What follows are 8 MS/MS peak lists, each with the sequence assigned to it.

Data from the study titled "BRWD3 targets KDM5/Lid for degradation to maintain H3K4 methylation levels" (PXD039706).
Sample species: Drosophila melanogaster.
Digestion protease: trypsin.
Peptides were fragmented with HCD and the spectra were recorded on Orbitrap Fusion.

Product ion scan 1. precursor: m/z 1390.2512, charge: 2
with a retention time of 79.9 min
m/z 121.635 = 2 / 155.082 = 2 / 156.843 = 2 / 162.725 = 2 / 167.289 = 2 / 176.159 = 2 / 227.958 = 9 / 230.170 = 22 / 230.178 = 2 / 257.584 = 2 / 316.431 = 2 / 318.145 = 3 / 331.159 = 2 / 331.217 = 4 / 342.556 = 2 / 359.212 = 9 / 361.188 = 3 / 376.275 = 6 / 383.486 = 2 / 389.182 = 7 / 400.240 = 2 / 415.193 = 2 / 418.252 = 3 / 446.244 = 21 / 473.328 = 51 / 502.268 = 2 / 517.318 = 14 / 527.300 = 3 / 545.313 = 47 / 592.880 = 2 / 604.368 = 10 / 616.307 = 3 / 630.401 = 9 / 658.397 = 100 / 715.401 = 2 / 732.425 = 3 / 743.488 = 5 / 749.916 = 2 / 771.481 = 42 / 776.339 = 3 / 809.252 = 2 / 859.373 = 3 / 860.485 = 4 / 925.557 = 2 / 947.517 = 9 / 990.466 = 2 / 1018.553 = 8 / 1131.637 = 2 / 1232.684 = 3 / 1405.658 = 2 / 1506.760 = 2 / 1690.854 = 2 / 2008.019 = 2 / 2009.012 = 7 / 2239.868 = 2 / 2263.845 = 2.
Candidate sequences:
* [+229.1629]-ESVLIPGYALNC[+57.0215]TIASQQMPK[+229.1629] isolated at M+1 (99%)
Formula: C117[13C]8H206N28[15N]2O36S2; Calculated mass: 2777.4862 Da; Taxon: Drosophila melanogaster
Peak labels:
mz,ion
155.08,int. PG
230.17,cleaved tag
318.15,int. PGY
331.22,a1
359.21,b1
376.28,y1
389.18,int. PGYA
415.19,int. ASQQ
418.25,a2
446.24,b2
473.33,y2
502.27,int. PGYAL
517.32,a3
527.30,b3-H2O
545.31,b3
604.37,y3
616.31,int. PGYALN
630.40,a4
658.40,b4
715.40,y4-NH3
732.43,y4
743.49,a5
771.48,b5
860.49,y5
925.56,b7
947.52,y6
1018.55,y7
1131.64,y8
1232.68,y9
1506.76,y11
2008.02,y16
2009.01,y16 iso1

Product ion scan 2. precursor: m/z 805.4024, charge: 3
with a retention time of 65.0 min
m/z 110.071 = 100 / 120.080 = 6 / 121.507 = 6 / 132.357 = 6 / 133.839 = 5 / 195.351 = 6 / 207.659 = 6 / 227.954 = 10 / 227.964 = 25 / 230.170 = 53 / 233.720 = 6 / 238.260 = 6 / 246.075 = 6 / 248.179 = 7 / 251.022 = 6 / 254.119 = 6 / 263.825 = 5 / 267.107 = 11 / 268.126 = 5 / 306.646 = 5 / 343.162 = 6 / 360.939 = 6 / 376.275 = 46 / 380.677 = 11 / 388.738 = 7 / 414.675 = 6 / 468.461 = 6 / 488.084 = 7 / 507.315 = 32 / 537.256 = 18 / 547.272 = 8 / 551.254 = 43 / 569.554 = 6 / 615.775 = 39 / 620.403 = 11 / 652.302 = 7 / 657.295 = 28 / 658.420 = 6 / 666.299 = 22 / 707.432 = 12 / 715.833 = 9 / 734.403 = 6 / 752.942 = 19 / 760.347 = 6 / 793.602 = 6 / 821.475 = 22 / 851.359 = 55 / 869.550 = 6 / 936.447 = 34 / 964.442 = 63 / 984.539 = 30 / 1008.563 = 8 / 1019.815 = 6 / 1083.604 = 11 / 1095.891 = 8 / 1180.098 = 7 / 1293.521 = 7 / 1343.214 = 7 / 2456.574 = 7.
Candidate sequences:
* [+229.1629]-GMESC[+57.0215]GIHETVYNSIMK[+229.1629] (99%)
Formula: C97[13C]8H170N24[15N]2O32S3; Calculated mass: 2413.1846 Da
Peak labels:
mz,ion
110.07,imm. H
230.17,cleaved tag
267.11,int. HE
376.28,y1
507.32,y2
547.27,b3
551.25,b8++
615.78,b9++
620.40,y3
657.30,b10-H2O++
666.30,b10++
707.43,y4
715.83,b11++
821.48,y5
851.36,b6
936.45,a7
964.44,b7
984.54,y6
1083.60,y7

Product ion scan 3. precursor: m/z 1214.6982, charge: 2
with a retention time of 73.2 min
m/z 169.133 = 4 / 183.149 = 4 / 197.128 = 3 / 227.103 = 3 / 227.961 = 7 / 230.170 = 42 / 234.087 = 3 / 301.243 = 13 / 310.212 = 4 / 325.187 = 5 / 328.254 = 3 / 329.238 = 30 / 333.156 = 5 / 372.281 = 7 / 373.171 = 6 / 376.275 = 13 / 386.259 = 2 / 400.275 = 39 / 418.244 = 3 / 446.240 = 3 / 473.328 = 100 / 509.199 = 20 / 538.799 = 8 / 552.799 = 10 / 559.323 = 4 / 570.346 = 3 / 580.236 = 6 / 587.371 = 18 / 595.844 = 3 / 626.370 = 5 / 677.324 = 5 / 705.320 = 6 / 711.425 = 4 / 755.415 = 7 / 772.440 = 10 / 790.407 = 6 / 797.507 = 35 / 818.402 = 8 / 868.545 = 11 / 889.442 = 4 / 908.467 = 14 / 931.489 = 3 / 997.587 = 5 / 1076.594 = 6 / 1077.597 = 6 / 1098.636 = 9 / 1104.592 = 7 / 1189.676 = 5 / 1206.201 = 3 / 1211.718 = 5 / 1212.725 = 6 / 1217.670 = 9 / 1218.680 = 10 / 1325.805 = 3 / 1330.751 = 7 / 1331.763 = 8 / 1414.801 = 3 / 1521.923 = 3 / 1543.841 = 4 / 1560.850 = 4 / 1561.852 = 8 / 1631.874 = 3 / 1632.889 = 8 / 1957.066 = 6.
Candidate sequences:
* [+229.1629]-VAPEEH[+15.9949]PVLLTEAPLNPK[+229.1629] (90%)
Formula: C105[13C]8H184N24[15N]2O32; Calculated mass: 2427.3779 Da
Peak labels:
mz,ion
169.13,int. PV-CO
197.13,int. PV
227.10,int. PE
230.17,cleaved tag
301.24,a1
310.21,int. PVL
325.19,int. PLN
329.24,b1
372.28,a2
376.28,y1
400.28,b2
473.33,y2
509.20,int. PEEH[+15.9949]
570.35,y3-NH3
587.37,y3
626.37,b4
705.32,int. PEEH[+15.9949]PV
755.42,b5
797.51,y5
868.55,y6
908.47,b6
997.59,y7
1076.59,a8
1077.60,a8 iso1
1098.64,y8
1104.59,b8
1189.68,a9
1211.72,y9
1212.73,y9 iso1
1217.67,b9
1218.68,b9 iso1
1330.75,b10
1331.76,b10 iso1
1560.85,b12
1631.87,b13

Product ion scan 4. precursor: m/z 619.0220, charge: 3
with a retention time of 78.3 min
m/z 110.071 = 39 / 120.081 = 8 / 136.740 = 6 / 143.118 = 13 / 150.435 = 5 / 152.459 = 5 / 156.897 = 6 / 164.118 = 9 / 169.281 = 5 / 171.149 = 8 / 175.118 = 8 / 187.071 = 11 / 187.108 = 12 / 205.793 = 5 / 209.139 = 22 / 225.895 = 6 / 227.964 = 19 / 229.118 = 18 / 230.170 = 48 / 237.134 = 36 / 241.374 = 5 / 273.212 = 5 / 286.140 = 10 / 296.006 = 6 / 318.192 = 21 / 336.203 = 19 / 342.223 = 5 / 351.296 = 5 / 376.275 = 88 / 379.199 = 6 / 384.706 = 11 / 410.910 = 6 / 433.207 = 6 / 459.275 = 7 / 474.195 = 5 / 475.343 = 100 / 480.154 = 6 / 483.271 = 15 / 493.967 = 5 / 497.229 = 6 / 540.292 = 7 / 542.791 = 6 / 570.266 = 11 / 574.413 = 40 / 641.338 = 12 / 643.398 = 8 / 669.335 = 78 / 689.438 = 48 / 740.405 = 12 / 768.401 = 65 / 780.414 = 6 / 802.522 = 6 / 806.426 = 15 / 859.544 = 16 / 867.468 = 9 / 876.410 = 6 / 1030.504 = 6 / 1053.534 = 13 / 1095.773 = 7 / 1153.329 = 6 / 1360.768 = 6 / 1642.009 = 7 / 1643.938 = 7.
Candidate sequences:
* HVVFGEVVEGLDVVK[+229.1629] (99%)
Formula: C83[13C]4H140N19[15N]O24; Calculated mass: 1854.0454 Da
Peak labels:
mz,ion
110.07,imm. H
120.08,imm. F
187.07,int. GE
209.14,a2
229.12,int. EV
230.17,cleaved tag
237.13,b2
286.14,int. GEV
318.19,b3-H2O
336.20,b3
376.28,y1
384.71,b7++
433.21,int. VFGE
475.34,y2
483.27,b4
540.29,b5
574.41,y3
641.34,a6
669.34,b6
689.44,y4
740.41,a7
768.40,b7
802.52,y5
859.54,y6
867.47,b8
1053.53,b10

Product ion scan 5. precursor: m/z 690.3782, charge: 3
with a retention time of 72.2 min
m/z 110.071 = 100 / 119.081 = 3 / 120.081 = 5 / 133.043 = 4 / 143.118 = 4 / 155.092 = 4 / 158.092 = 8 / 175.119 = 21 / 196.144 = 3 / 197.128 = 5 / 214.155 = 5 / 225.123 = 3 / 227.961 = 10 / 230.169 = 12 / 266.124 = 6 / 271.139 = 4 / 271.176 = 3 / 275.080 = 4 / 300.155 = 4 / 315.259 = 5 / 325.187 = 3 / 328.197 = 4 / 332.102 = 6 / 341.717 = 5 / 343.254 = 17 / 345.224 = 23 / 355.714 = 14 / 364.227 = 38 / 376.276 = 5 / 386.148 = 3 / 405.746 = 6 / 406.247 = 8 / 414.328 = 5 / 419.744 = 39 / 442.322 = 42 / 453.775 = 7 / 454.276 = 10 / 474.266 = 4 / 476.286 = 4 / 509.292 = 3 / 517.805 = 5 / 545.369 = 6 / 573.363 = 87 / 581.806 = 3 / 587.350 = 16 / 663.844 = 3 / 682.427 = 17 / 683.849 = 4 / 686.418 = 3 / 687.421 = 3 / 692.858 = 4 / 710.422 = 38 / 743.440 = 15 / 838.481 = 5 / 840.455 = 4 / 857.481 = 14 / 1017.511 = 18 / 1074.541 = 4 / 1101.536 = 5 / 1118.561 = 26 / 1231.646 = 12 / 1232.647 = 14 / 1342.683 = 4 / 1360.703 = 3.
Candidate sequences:
* [+229.1629]-LVMHQLTC[+57.0215]NGVLEGIR (99%)
Formula: C86[13C]4H154N25[15N]O25S2; Calculated mass: 2068.1124 Da
Peak labels:
mz,ion
110.07,imm. H
133.04,imm. C(cam)
158.09,y1-NH3
175.12,y1
230.17,cleaved tag
266.12,int. HQ
271.14,int. NGV
271.18,y2-NH3
275.08,int. C[+57.0215]N
300.16,int. LEG
315.26,a1
328.20,y3-NH3
332.10,int. C[+57.0215]NG
343.25,b1
345.22,y3
355.71,b4++
414.33,a2
419.74,b5++
442.32,b2
474.27,y4
476.29,b6++
517.81,b7-H2O++
545.37,a3
573.36,b3
587.35,y5
663.84,b9++
682.43,a4
683.85,b10-NH3++
686.42,y6
710.42,b4
743.44,y7
838.48,b5
840.46,y8-NH3
857.48,y8
1017.51,y9
1101.54,y10-NH3
1118.56,y10
1231.65,y11
1232.65,y11 iso1
1342.68,y12-NH3

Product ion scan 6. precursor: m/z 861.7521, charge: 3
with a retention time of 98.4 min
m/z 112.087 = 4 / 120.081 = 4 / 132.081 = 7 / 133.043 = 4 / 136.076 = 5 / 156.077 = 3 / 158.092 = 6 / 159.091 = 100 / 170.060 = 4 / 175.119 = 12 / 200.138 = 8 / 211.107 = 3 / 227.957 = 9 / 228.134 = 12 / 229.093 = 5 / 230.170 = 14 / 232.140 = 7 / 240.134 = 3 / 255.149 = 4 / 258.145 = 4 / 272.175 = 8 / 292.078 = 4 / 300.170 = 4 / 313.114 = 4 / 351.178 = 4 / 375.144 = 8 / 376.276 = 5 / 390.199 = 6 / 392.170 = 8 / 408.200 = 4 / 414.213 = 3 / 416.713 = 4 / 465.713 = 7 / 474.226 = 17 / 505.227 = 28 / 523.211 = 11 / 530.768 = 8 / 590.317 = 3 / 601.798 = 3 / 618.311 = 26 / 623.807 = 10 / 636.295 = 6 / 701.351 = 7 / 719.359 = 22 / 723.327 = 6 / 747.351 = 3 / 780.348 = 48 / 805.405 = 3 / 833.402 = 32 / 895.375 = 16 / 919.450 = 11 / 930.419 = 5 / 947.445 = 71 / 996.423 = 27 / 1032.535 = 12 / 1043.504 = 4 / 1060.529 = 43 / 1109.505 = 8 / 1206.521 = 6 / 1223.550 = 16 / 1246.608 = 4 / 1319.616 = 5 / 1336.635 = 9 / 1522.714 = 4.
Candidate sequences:
* [+229.1629]-C[+57.0215]DLTNNLWLNLTDGSIMC[+57.0215]GR isolated at M+1 (99%)
Formula: C105[13C]4H177N30[15N]O35S3; Calculated mass: 2581.2290 Da; Taxon: Drosophila melanogaster
Peak labels:
mz,ion
112.09,imm. R-NH3
133.04,imm. C(cam)
158.09,y1-NH3
159.09,imm. W
175.12,y1
200.14,int. NL-CO
228.13,int. NL
229.09,int. NN
230.17,cleaved tag
232.14,y2
240.13,int. GSI-H2O
258.15,int. GSI
272.18,int. LW-CO
292.08,int. MC[+57.0215]
300.17,int. LW
375.14,y3-NH3
390.20,b1
392.17,y3
414.21,int. NLW
505.23,b2
523.21,y4
590.32,a3
618.31,b3
636.30,y5
701.35,b4-H2O
719.36,b4
723.33,y6
780.35,y7
805.41,a5
833.40,b5
895.38,y8
919.45,a6
930.42,b6-NH3
947.45,b6
996.42,y9
1032.54,a7
1043.50,b7-NH3
1060.53,b7
1109.51,y10
1206.52,y11-NH3
1223.55,y11
1246.61,b8
1319.62,y12-NH3
1336.64,y12
1522.71,y13

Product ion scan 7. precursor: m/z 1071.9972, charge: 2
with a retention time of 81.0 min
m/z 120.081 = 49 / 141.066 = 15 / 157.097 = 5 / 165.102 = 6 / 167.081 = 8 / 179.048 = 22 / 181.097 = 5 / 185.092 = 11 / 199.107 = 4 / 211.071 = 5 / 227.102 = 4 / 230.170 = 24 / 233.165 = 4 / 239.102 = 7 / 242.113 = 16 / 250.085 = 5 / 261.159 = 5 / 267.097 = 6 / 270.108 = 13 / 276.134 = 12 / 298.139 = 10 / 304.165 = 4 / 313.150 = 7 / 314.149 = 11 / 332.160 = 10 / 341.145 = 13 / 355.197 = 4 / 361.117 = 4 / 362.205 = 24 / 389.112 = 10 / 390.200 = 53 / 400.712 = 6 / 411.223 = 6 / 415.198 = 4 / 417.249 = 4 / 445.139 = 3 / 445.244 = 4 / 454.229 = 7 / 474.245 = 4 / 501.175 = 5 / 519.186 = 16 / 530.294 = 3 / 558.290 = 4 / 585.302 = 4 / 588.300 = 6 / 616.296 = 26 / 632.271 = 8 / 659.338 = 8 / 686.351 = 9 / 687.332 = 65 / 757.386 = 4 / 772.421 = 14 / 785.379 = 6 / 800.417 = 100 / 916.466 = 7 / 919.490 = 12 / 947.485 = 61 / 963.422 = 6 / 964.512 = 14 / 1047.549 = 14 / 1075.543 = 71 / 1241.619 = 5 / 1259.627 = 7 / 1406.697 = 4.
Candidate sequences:
* [+229.1629]-C[+57.0215]PEALFQPSFLGMEAC[+57.0215]G (99%)
Formula: C91[13C]4H144N21[15N]O28S3; Calculated mass: 2141.9787 Da; Taxon: Drosophila melanogaster
Peak labels:
mz,ion
120.08,imm. F
157.10,int. PS-CO
167.08,int. PS-H2O
185.09,int. PS
199.11,int. PE-CO
227.10,int. PE
230.17,cleaved tag
233.17,int. LF-CO
261.16,int. LF
276.13,int. FQ
298.14,int. PEA
313.15,int. QPS
314.15,int. PSF-H2O
332.16,int. PSF
361.12,int. EAC[+57.0215]
362.21,a1
390.20,b1
411.22,int. PEAL
445.24,int. PSFL
558.29,int. PEALF
588.30,a3
616.30,b3
659.34,a4
686.35,int. PEALFQ
687.33,b4
772.42,a5
800.42,b5
919.49,a6
947.49,b6
1047.55,a7
1075.54,b7
1241.62,b9-H2O
1259.63,b9
1406.70,b10

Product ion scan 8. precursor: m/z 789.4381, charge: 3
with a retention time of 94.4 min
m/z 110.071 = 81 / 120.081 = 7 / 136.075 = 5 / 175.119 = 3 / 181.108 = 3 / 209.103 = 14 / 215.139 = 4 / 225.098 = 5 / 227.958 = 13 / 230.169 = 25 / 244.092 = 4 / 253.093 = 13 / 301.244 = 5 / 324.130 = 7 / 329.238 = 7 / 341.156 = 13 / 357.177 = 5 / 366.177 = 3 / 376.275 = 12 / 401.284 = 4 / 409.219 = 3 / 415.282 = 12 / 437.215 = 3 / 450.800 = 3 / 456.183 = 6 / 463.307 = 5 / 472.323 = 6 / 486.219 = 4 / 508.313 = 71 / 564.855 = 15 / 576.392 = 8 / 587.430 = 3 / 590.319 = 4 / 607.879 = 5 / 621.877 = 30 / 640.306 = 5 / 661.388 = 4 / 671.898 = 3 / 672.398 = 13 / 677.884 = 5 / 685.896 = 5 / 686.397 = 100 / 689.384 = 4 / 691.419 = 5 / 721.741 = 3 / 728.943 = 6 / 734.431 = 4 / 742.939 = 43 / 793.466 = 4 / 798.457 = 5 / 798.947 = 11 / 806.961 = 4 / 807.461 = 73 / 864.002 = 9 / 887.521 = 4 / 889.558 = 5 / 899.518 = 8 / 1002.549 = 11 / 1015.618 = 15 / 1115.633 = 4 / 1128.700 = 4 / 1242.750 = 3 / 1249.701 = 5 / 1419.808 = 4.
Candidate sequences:
* [+229.1629]-K[+229.1629]LEADINELEIALDHAN (99%)
Formula: C98[13C]8H174N24[15N]2O34; Calculated mass: 2365.2895 Da
Peak labels:
mz,ion
110.07,imm. H
181.11,int. HA-CO
209.10,int. HA
225.10,int. DH-CO
230.17,cleaved tag
244.09,int. NE
253.09,int. DH
324.13,y3-NH3
341.16,y3
357.18,int. INE
366.18,int. LDH
415.28,b3++
437.22,int. ALDH
450.80,b4++
456.18,y4
486.22,int. NELE
508.31,b5++
564.86,b6++
587.43,b1
621.88,b7++
640.31,y6
677.88,b8-NH3++
686.40,b8++
734.43,b9-NH3++
742.94,b9++
798.46,b10-H2O++
798.95,b10-NH3++
807.46,b10++
864.00,b11++
899.52,b12++
1015.62,b5
1128.70,b6
1242.75,b7